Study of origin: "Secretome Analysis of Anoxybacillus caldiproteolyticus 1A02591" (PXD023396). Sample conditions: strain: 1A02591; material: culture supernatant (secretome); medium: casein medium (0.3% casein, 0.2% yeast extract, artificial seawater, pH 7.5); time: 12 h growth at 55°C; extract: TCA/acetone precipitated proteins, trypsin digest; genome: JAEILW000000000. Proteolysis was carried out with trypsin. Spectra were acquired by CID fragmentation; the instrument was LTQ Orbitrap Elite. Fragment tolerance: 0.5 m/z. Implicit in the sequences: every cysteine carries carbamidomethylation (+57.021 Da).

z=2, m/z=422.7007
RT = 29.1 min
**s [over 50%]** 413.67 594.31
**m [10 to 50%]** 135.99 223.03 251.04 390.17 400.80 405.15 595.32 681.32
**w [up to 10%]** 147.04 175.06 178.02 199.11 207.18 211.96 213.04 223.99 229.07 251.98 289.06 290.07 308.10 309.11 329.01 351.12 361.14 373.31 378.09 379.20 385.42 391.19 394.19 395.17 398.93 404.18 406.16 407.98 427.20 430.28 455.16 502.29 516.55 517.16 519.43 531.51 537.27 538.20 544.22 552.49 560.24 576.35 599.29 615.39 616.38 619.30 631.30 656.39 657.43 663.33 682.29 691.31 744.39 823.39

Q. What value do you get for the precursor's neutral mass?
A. 843.387 Da [(m/z − 1.00728) × 2].

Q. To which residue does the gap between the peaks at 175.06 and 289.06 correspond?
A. Difference 114.00, in line with asparagine (N) (residue mass 114.04).

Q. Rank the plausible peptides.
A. YSGFTNR [99%]

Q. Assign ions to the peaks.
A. y1 (175.06), a2 (223.03), b2 (251.04), y2 (289.06), b3-H2O (290.07), b3 (308.10), y3 (390.17), y3 M+1 (391.19), parent-H2O(2+) (413.67), a4 (427.20), b4 (455.16), y4 (537.27), y5-H2O (576.35), y5 (594.31), y5 M+1 (595.32), y6-H2O (663.33), y6 (681.32), y6 M+1 (682.29)